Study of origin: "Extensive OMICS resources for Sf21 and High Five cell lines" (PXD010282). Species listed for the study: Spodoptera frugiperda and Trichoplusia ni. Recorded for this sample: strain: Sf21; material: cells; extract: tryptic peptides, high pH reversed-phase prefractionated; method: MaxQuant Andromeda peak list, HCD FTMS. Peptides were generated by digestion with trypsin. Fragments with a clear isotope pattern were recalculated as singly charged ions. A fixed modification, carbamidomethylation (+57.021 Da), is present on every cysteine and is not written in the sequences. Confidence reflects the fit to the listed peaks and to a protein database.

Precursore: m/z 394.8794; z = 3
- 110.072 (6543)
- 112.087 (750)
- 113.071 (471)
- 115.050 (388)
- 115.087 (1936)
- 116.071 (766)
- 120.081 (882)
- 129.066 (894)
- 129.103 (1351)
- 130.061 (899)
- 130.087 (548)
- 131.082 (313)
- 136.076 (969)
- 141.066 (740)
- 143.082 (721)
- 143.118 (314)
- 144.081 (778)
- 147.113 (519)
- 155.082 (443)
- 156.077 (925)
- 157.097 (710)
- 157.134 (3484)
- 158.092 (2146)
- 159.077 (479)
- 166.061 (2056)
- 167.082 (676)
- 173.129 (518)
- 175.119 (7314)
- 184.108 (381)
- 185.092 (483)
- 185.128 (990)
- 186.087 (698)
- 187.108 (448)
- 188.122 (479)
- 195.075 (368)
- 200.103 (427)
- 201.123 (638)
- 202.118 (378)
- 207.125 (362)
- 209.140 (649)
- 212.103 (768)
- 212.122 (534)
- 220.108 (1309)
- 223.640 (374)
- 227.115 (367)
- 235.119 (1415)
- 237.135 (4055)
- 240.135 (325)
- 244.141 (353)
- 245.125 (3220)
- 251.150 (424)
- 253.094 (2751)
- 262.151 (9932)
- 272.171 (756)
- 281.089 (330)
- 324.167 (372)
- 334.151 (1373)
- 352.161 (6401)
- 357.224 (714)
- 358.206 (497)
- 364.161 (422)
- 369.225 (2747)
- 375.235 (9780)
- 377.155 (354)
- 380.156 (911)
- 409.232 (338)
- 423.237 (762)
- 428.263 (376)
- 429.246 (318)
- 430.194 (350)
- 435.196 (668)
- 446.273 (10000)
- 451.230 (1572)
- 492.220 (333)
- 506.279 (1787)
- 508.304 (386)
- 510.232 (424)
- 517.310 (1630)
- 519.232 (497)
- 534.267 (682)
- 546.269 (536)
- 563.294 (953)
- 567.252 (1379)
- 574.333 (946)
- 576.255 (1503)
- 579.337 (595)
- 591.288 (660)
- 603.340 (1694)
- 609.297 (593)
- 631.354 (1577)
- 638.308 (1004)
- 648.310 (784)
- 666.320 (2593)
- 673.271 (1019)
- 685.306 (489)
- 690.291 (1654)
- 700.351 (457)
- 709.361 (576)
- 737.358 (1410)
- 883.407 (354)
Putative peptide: VHDVTGGAAISR
How sure: 99%
Other possibilities: none
Modifications: none
Theoretical neutral mass: 1181.6153 Da
Intensity explained: 69%
Measured neutral mass: 1181.616 Da
Order not fixed by the main ion series: V1-H2
Fragment assignments:
- y1, 175.119
- y2, 262.151
- y3, 375.235
- y3 2+, 188.122
- y4, 446.273
- y4 2+, 223.640
- y5, 517.310
- y6, 574.333
- y7, 631.354
- b2, 237.135
- b3, 352.161
- b4, 451.230
- b6, 609.297
- b7, 666.320
- b8, 737.358
- y1-NH3, 158.092
- y2-H2O, 244.141
- y2-NH3, 245.125
- y3-H2O, 357.224
- y3-NH3, 358.206
- y4-H2O, 428.263
- y4-NH3, 429.246
- b3-H2O, 334.151
- b5-H2O, 534.267
- b6-H2O, 591.288
- b7-H2O, 648.310
- a2, 209.140
- a3, 324.167
- a4, 423.237
- a8, 709.361
- int. GG, 115.050
- int. AA-CO, 115.087
- int. GA, 129.066
- int. TG-CO, 131.082
- int. TG-H2O, 141.066
- int. AA, 143.082
- int. AI-CO, 157.134
- int. TG, 159.077
- int. VT-CO, 173.129
- int. AI, 185.128
- int. GGA, 186.087
- int. GAA, 200.103
- int. VT, 201.123
- int. HD, 253.094
- imm. H, 110.072
- imm. R-NH3, 112.087